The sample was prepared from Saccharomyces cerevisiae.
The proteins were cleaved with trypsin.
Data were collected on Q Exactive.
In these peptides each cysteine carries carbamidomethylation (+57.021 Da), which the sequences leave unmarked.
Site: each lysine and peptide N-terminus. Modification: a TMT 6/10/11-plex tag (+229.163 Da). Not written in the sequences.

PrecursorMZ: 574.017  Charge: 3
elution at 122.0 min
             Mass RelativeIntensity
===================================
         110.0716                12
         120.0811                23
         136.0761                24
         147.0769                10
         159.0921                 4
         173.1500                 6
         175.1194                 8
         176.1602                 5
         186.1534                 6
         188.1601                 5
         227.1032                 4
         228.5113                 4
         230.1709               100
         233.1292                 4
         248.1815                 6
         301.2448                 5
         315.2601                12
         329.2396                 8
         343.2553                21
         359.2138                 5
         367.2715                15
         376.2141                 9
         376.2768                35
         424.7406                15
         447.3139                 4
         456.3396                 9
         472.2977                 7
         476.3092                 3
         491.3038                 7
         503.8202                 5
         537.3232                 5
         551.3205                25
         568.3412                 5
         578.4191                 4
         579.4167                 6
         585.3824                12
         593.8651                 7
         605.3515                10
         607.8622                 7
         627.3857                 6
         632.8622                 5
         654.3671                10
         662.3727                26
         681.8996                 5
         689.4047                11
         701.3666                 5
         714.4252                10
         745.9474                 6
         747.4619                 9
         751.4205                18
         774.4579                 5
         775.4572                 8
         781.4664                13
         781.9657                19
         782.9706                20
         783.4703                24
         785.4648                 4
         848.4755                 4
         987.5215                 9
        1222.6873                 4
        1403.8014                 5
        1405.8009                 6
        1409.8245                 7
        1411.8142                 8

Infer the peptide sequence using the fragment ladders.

Precursor record: m/z 574.017 | charge 3+ | neutral mass 1719.029 Da.

b series from the N-terminal end, starting value H+ (1.007):
b1 343.2553: +342.2480 = L/I with the terminal +229.16
b2 456.3396: +113.0843 = L/I
b3 585.3824: +129.0428 = E
b4 714.4252: +129.0428 = E
b5 785.4648: +71.0396 = A
b7 987.5215: +202.0567 = a gap, perhaps D + S
Last b -> MH+ - H2O (whole peptide): 714.50 = tentatively K(+229.16) + K(+229.16)

Partial sequence: LLEEA<gap 202.0567><gap 714.50>. L = Leu or Ile.

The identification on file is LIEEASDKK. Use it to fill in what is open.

202.0567: SD, 202.059 by calculation
714.50: K[TMT6plex]K[TMT6plex], 714.516 by calculation
Calculated mass 1719.039 Da; observed 1719.029 Da.

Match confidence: 0.99
Fragment ions: {"230.17": "intact tag", "315.26": "a(1)", "343.26": "b(1)", "367.27": "y(2)^2", "376.28": "y(1)", "456.34": "b(2)", "503.82": "y(5)^2", "568.34": "y(6)^2", "585.38": "b(3)", "632.86": "y(7)^2", "689.40": "y(8)^2", "714.43": "b(4)", "785.46": "b(5)", "987.52": "b(7)"}